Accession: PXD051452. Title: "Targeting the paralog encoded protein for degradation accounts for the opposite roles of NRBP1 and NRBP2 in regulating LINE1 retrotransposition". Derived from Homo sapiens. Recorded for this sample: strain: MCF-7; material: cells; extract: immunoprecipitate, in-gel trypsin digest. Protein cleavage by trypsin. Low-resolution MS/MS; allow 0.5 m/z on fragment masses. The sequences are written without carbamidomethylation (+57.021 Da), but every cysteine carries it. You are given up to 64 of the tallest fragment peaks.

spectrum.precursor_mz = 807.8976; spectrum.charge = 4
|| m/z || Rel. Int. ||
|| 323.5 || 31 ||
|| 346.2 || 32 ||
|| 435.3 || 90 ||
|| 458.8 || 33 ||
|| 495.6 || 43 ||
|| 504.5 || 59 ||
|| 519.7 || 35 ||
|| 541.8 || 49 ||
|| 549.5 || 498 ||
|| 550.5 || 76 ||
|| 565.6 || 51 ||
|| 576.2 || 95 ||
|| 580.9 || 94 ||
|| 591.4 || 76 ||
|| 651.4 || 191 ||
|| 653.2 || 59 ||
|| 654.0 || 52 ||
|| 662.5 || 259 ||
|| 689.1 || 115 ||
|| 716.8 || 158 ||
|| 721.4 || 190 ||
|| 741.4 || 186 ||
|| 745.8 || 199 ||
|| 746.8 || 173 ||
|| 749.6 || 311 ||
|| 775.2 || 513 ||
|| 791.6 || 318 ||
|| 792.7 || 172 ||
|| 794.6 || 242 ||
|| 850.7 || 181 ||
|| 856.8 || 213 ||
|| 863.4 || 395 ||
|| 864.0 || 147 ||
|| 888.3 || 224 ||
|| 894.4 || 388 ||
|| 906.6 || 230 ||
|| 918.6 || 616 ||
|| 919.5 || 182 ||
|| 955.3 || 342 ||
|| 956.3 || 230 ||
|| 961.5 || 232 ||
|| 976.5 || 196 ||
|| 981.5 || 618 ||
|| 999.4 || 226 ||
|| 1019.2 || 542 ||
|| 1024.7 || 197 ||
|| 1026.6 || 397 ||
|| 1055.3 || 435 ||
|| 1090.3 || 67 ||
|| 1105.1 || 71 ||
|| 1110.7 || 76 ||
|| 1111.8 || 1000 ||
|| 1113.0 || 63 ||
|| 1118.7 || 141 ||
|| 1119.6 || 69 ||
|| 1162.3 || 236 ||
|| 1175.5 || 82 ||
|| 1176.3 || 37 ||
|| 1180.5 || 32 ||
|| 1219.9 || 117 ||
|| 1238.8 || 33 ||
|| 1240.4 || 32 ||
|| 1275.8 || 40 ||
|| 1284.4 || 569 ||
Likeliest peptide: DVDEAYM[+15.9949]NKVE[+14.0157]LESRLEGLTDEINFLR, speculative; alternatively DVDEAYM[+15.9949]NKVELE[+14.0157]SRLEGLTDEINFLR, speculative; alternatively DVDEAYM[+15.9949]NKVELESRLE[+14.0157]GLTDEINFLR, speculative; alternatively DVDEAYM[+15.9949]NKVELESR[+14.0157]LEGLTDEINFLR, speculative
Source protein: Keratin, type II cytoskeletal 8 (KRT8, P05787)
Residues: 199-225
Taxon: Homo sapiens
Measured neutral mass: 3227.561 Da
Marked peaks, taking the likeliest candidate: y3 at 435.3, y8^2 at 504.5, b9^2 at 541.8, y4 at 549.5, y4 isotope at 550.5, b10^2 at 591.4, y5 at 662.5, y18^3 at 716.8, b20^3 or b13-18^2 at 775.2, y6 at 791.6, y6 isotope at 792.7, b22^3 at 856.8, b23^3 at 894.4, y7 at 906.6, b25^3 at 981.5, b26^3 at 1019.2, y17^2 at 1024.7, b17^2 at 1026.6, b18^2 at 1055.3, b19^2 at 1111.8, b20^2 at 1162.3, b21^2 at 1219.9, b22^2 at 1284.4